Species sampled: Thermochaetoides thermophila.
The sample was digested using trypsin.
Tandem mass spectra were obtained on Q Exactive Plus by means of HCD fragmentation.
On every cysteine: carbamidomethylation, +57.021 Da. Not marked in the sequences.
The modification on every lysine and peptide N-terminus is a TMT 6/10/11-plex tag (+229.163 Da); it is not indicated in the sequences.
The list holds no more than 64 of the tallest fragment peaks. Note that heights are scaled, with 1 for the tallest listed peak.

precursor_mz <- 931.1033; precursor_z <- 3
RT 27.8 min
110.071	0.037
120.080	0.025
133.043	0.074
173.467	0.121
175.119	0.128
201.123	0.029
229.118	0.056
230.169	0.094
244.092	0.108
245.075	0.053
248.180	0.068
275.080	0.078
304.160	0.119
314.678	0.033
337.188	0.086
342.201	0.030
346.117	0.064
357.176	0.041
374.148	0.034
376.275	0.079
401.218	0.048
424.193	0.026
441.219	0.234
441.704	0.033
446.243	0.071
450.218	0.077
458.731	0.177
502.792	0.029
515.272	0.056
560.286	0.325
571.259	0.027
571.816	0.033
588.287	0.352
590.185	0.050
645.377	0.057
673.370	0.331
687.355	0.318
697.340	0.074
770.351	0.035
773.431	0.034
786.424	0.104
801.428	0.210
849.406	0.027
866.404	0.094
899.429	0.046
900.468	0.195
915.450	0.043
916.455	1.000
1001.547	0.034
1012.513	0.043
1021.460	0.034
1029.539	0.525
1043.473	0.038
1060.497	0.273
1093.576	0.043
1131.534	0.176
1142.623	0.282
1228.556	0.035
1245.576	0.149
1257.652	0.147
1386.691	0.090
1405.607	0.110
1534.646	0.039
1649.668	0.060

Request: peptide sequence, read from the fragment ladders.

With a charge of 3+, the precursor at m/z 931.1033 amounts to 2790.288 Da as a neutral molecule.

y ions, from the C-terminus, starting at water plus a proton (19.018):
y1 175.119: +156.101 = R
y2 304.160: +129.041 = E
y3 441.219: +137.059 = H
y4 588.287: +147.068 = F
y5 687.355: +99.068 = V
y6 786.424: +99.069 = V
y7 900.468: +114.044 = N
y8 1060.497: +160.029 = C(+57.02)
y9 1131.534: +71.037 = A
y10 1245.576: +114.042 = N
y11 1405.607: +160.031 = C(+57.02)
y12 1534.646: +129.039 = E
y13 1649.668: +115.022 = D
End of the y ladder to MH+: 1141.63 = an open gap

Take a proton (1.007) as the start and read the b series from the N-terminus:
b2 446.243: +445.236 = a gap consistent with D + T, or E + S, after taking off the terminal +229.16
b3 560.286: +114.043 = N
b4 673.370: +113.084 = L/I
b5 801.428: +128.058 = Q
b6 916.455: +115.027 = D
b7 1029.539: +113.084 = L/I
b8 1142.623: +113.084 = L/I
b9 1257.652: +115.029 = D
b10 1386.691: +129.039 = E

So far the sequence reads <gap 445.236>NLQDLLDECNACNVVFHER, with masses in place of the unread parts. L is written for L/I.

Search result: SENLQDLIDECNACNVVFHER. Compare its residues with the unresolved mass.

- (+229.16)-SE: calculated 445.238, observed 445.236
The whole peptide comes to 2790.290 Da, against 2790.288 measured.

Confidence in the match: 0.99
Explained peaks: imm(H) = 110.071; imm(F) = 120.080; imm(C(cam)) = 133.043; y1 = 175.119; DL-CO internal = 201.123; DL internal = 229.118; intact tag = 230.169; EN internal = 244.092; DE internal = 245.075; CN internal = 275.080; y2 = 304.160; DLI internal = 342.201; CNA internal = 346.117; ENL internal = 357.176; CNV internal = 374.148; y3-NH3 = 424.193; y3 = 441.219; b2 = 446.243; b3 = 560.286; y4-NH3 = 571.259; y4 = 588.287; a4 = 645.377; b4 = 673.370; y5 = 687.355; a5 = 773.431; y6 = 786.424; b5 = 801.428; b6-NH3 = 899.429; y7 = 900.468; b6 = 916.455; a7 = 1001.547; b7-NH3 = 1012.513; b7 = 1029.539; y8-NH3 = 1043.473; y8 = 1060.497; y9 = 1131.534; b8 = 1142.623; y10-NH3 = 1228.556; y10 = 1245.576; b9 = 1257.652; b10 = 1386.691; y11 = 1405.607; y12 = 1534.646; y13 = 1649.668